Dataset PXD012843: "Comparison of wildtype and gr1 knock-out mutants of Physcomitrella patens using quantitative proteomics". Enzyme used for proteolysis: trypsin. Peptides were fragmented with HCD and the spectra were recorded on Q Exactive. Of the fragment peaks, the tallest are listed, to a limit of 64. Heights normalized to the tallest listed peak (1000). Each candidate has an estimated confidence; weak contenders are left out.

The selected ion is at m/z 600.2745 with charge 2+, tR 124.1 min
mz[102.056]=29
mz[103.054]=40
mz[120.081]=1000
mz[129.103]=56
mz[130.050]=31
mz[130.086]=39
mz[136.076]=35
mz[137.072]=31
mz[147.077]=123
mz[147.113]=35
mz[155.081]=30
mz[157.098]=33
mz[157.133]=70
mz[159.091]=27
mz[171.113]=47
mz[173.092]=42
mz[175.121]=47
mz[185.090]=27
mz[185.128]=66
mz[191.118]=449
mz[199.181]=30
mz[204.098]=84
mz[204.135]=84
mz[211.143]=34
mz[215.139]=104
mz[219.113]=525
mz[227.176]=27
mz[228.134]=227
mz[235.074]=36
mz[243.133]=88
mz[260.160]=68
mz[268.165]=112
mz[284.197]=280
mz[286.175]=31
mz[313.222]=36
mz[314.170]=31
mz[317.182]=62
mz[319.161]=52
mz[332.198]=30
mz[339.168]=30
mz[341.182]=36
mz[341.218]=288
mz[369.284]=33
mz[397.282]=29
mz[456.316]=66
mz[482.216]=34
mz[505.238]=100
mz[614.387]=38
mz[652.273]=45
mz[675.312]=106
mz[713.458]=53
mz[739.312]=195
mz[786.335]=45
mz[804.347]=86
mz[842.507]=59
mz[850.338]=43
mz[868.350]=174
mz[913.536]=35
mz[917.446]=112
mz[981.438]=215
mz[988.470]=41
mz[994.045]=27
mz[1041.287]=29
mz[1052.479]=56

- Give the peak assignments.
  imm. E = 102.056; imm. F = 120.081; y1-H2O = 129.103; y1-NH3 = 130.086; y1 = 147.113; int(AL-CO) = 157.133; imm. W = 159.091; int(AL) = 185.128; a2 = 191.118; y2 = 204.135; int(LE-CO) = 215.139; b2 = 219.113; int(SM[+15.9949]) = 235.074; int(LE) = 243.133; int(ALE) = 314.170; y3 = 319.161; b3 = 332.198; y8-H2O++ = 482.216; y4 = 505.238; y5 = 652.273; y6-CH4SO = 675.312; y6 = 739.312; y7-H2O = 850.338; y7 = 868.350; y8 = 981.438; y9-CH4SO = 988.470; y9 = 1052.479

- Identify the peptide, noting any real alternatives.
    FALESM[+15.9949]WDGK (confidence 0.99)

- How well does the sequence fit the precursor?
  m/z calculated: 600.2737. Resulting error: +1.3 ppm.